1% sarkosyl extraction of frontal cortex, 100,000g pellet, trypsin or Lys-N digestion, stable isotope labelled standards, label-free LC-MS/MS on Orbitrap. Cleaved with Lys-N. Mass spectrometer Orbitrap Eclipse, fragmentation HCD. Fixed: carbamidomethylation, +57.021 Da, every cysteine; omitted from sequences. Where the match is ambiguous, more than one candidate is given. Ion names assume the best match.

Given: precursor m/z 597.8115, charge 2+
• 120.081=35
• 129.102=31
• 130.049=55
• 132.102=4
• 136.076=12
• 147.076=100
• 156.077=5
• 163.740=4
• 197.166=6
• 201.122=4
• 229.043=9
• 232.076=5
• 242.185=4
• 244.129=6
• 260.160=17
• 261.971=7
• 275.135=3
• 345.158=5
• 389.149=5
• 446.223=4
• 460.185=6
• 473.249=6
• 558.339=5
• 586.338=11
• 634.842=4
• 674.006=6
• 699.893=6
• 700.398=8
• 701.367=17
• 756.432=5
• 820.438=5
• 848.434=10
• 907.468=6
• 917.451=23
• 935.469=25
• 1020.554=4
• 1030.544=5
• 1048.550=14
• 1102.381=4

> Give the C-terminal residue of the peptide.
Glutamine (Q)

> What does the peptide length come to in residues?
The peptide has 10 residues.

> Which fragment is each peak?
147.076 y1+ | 260.160 y2+ | 242.185 b2+ | 473.249 b4+ | 586.338 b5+ | 701.367 b6+ | 848.434 b7+ | 935.469 b8+ | 1048.550 b9+ | 130.049 y1-NH3+ | 917.451 b8-H2O+ | 1030.544 b9-H2O+ | 820.438 a7+ | 907.468 a8+ | 1020.554 a9+ | 201.122 SL internal | 232.076 AC internal | 345.158 IAC internal | 389.149 CLD internal | 460.185 ACLD internal | 120.081 immonium F

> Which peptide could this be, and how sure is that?
KIACLDFSLQ [very high, 99%]

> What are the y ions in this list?
y1 and y2.

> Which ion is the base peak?
The ion at m/z 147.076 is y1+, corresponding to the last residue (Q), charge 1+.